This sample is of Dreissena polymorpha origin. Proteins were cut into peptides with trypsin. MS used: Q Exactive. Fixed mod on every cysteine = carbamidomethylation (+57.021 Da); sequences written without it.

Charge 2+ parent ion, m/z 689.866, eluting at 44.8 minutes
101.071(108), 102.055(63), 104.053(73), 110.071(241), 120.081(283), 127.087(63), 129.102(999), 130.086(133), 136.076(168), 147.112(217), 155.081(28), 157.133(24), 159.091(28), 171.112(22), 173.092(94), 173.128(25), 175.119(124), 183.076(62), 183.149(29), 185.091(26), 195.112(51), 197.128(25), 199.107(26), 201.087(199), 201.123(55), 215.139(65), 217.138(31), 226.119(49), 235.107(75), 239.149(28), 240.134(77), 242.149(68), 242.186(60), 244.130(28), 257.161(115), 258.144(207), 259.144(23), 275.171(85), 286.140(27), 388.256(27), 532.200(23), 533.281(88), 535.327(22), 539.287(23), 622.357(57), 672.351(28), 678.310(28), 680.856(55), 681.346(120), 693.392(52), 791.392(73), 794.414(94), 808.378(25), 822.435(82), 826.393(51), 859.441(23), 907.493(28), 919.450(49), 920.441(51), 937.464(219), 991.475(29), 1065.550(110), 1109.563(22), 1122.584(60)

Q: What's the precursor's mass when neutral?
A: 1377.717 Da [(m/z − 1.00728) × 2].

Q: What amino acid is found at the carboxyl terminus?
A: Residue: lysine (K).

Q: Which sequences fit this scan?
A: EALKDEASFLQK
Assignment confidence: 99%
Could also be: none found

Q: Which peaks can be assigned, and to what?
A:
147.112	y1
275.171	y2
388.256	y3
535.327	y4
622.357	y5
693.392	y6
822.435	y7
937.464	y8
1065.550	y9
533.281	y9^2
201.087	b2
991.475	b9
129.102	y1-18
130.086	y1-17
257.161	y2-18
258.144	y2-17
919.450	y8-18
920.441	y8-17
183.076	b2-18
539.287	b5-18
826.393	b8-18
102.055	a1
173.092	a2
680.856	p-18^2
681.346	p-17^2
235.107	internal SF
242.149	internal LQ
242.186	internal LK
244.130	internal KD
101.071	Imm-Q
120.081	Imm-F

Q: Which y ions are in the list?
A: y1, y2, y3, y4, y5, y6, y7, y8 and y9.

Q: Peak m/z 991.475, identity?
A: m/z 991.475 = b9; the first 9 residues (EALKDEASF), charge 1+.

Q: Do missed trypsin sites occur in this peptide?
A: 1 missed, following K4.

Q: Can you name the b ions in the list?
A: b2 and b9.